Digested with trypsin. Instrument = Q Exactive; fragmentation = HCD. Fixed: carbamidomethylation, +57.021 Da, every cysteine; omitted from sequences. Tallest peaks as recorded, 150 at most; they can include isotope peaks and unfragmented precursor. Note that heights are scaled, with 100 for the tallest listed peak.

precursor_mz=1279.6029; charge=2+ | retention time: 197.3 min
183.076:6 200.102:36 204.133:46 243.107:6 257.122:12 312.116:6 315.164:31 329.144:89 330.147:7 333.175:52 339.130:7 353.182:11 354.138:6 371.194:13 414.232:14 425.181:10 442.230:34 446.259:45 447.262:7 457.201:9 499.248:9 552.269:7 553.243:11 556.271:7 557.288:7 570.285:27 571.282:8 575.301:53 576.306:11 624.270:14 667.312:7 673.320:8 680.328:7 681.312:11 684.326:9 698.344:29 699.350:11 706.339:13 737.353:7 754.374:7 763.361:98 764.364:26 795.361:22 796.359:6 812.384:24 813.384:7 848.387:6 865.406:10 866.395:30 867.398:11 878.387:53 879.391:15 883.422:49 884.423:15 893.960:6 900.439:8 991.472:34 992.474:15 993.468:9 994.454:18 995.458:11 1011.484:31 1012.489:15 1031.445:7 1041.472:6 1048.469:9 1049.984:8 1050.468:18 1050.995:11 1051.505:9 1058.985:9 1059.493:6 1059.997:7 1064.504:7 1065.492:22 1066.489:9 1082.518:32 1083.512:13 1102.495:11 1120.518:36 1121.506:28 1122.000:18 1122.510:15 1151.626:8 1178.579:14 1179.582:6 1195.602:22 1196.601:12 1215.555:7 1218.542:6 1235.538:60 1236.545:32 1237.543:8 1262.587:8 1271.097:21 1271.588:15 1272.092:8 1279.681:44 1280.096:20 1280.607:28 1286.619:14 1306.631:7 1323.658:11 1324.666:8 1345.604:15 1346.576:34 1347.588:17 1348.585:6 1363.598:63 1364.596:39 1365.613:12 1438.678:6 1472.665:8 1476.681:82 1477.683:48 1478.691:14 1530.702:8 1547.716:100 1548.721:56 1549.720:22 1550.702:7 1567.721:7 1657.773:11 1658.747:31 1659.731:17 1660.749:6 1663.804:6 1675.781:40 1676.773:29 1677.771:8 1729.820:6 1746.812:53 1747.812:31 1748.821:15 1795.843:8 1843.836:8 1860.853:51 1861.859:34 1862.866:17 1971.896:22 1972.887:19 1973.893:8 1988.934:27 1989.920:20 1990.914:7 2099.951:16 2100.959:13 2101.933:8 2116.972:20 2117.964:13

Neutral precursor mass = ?
The calculation (m/z − 1.00728) × 2 returns 2557.191 Da.

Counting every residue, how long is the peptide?
Length: 23 residues.

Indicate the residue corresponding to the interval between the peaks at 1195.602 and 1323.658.
Gap of 128.056 observed, consistent with residue mass 128.059 for glutamine (Q).

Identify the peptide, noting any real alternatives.
* AQEIQQNAQALQDELDGMEIEGK, probability 99%

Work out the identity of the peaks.
y2 +GK = 204.133 | y3 +E = 333.175 | y4 +I = 446.259 | y5 +E = 575.301 | y6 +M = 706.339 | y7 +G = 763.361 | y8 +D = 878.387 | y9 +L = 991.472 | y10 +E = 1120.518 | y11 +D = 1235.538 | y12 +Q = 1363.598 | y13 +L = 1476.681 | y14 +A = 1547.716 | y15 +Q = 1675.781 | y16 +A = 1746.812 | y17 +N = 1860.853 | y19 +QQ = 2116.972 | y19^2 = 1058.985 | b2 +AQ = 200.102 | b3 +E = 329.144 | b4 +I = 442.230 | b5 +Q = 570.285 | b6 +Q = 698.344 | b7 +N = 812.384 | b8 +A = 883.422 | b9 +Q = 1011.484 | b10 +A = 1082.518 | b11 +L = 1195.602 | b12 +Q = 1323.658 | b13 +D = 1438.678 | b14 +E = 1567.721 | b16 +LD = 1795.843 | y3-H2O = 315.164 | y5-H2O = 557.288 | y10-H2O = 1102.495 | y12-NH3 = 1346.576 | y14-NH3 = 1530.702 | y15-H2O = 1657.773 | y15-NH3 = 1658.747 | y17-NH3 = 1843.836 | y18-NH3 = 1971.896 | y19-NH3 = 2099.951 | y19-H2O^2 = 1049.984 | y19-NH3^2 = 1050.468 | b2-NH3 = 183.076 | b3-NH3 = 312.116 | b6-H2O = 680.328 | b6-NH3 = 681.312 | b7-NH3 = 795.361 | b8-H2O = 865.406 | b8-NH3 = 866.395 | b9-NH3 = 994.454 | b10-H2O = 1064.504 | b10-NH3 = 1065.492 | b11-NH3 = 1178.579 | b12-NH3 = 1306.631 | b14-NH3 = 1550.702 | a4 = 414.232 | internal QN = 243.107 | internal QQ = 257.122 | internal QEI-H2O = 353.182 | internal QEI = 371.194 | internal QEIQ = 499.248 | b3 13C = 330.147 | y4 13C = 447.262 | y5 13C = 576.306 | b6 13C = 699.350 | y7 13C = 764.364 | b7-NH3 13C = 796.359 | b7 13C = 813.384 | b8-NH3 13C = 867.398 | y8 13C = 879.391 | b8 13C = 884.423 | y9 13C = 992.474 | b9-NH3 13C = 995.458 | b9 13C = 1012.489 | y19^2 13C = 1059.493 | y19^2 13C2 = 1059.997 | b10-NH3 13C = 1066.489 | b10 13C = 1083.512 | b11-NH3 13C = 1179.582 | b11 13C = 1196.601 | y11 13C = 1236.545 | y11 13C2 = 1237.543 | b12 13C = 1324.666 | y12-NH3 13C = 1347.588 | y12-NH3 13C2 = 1348.585 | y12 13C = 1364.596 | y13 13C = 1477.683 | y13 13C2 = 1478.691 | y14 13C = 1548.721 | y14 13C2 = 1549.720 | y15 13C = 1676.773 | y15 13C2 = 1677.771 | y16 13C = 1747.812 | y16 13C2 = 1748.821 | y17 13C = 1861.859 | y17 13C2 = 1862.866 | y18-NH3 13C = 1972.887 | y18-NH3 13C2 = 1973.893 | y19-NH3 13C = 2100.959 | y19 13C = 2117.964

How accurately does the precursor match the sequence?
Since the calculated m/z is 1279.6056, the error works out to -2.1 ppm.

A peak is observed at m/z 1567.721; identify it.
It is b14 at m/z 1567.721: the first 14 residues (AQEIQQNAQALQDE), charge 1+.

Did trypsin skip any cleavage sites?
It has none.